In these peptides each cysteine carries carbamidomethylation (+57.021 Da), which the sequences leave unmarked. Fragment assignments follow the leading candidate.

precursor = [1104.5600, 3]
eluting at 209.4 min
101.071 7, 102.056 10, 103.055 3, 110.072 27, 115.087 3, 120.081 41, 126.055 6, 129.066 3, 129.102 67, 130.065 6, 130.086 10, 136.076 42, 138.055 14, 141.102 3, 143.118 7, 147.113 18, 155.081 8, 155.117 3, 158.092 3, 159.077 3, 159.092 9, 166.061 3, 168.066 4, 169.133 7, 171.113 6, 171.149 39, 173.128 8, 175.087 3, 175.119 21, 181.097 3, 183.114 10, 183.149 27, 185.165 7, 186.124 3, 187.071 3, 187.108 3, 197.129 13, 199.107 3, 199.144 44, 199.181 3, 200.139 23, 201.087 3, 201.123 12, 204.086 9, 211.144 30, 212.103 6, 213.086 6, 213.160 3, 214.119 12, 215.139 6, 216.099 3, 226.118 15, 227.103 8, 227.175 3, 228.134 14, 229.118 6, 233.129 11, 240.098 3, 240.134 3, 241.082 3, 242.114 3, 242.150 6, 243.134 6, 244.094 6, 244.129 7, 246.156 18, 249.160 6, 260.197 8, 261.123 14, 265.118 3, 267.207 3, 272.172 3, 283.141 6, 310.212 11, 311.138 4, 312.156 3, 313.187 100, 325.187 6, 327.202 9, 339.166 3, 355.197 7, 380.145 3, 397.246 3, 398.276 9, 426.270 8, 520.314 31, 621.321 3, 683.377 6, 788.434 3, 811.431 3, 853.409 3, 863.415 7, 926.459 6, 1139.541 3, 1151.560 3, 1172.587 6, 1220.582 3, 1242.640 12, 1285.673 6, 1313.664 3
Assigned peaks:
147.113: y1 +K
260.197: y2 +L
520.314: y4 +PY
683.377: y5 +Y
811.431: y6 +Q
926.459: y7 +D
1242.640: y10 +STK
1151.560: y19 2+
199.144: b2 +VV
313.187: b3 +N
426.270: b4 +L
129.102: y1-H2O
130.086: y1-NH3
171.149: a2
398.276: a4
310.212: PLV internal
325.187: NLP internal
327.202: VNL internal
380.145: TYD internal
397.246: PLVS internal
101.071: Imm-Q
136.076: Imm-Y
What it could be:
* VVNLPLVSSTYDLM(+15.99)SSAYLSTKDQYPYLK (0.90)
Molecular formula: C151H235N33O48S
Calculated mass: 3310.6683 Da
Mass error: -3.1 ppm
Intensity explained: 43%
Bonds covered: 11 of 28
From protein: Perilipin-2 (PLIN2, Q99541)
Neutral mass: 3310.658 Da
Residues the ladder does not order: P5-T10, Y11-L19, S20-K22, P26-Y27

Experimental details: The analysed material came from Homo sapiens. Sample conditions: material: primary fibroblasts; treatment: interleukin 1-beta; extract: cytoplasmic fraction; method: Q Exactive, data-dependent, label-free. Protein cleavage by trypsin. Spectra were acquired by HCD fragmentation.